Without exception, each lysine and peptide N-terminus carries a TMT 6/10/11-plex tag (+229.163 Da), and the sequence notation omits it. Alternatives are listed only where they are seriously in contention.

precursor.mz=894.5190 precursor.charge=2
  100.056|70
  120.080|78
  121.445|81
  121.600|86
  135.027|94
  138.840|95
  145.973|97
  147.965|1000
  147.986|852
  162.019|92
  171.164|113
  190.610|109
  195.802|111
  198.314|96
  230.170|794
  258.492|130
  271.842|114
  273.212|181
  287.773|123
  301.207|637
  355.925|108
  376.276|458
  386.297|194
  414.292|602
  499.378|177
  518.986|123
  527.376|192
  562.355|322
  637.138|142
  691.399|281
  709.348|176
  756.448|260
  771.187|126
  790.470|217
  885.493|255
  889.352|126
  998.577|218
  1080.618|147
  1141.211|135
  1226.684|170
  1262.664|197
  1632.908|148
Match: ALINDELVEWK, secure
Elemental formula: C77[13C]8H136N16[15N]2O23; Monoisotopic mass: 1787.0235 Da; Error: -0.0 ppm; Share of listed intensity explained: 52%; Cleavages seen: 9 of 10; Protein: Signal transducer and activator of transcription (STAT1, A0A8C0SP80); Protein positions: 230-240; Organism: Canis lupus; Order not shown by the fragments: N4-D5
Fragment annotation: {"tag ion": 230.170, "a_1": 273.212, "b_1": 301.207, "y_1": 376.276, "a_2": 386.297, "b_2": 414.292, "a_3": 499.378, "b_3": 527.376, "y_2": 562.355, "y_3": 691.399, "b_5": 756.448, "y_4": 790.470, "b_6": 885.493, "b_7": 998.577, "b_8-NH3": 1080.618, "b_9": 1226.684}

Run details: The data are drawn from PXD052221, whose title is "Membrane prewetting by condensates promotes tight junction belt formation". The material is from Canis lupus familiaris. Sample conditions: strain: MDCK-II. Cleaved with trypsin. What were the spectra measured on? Orbitrap Fusion Lumos.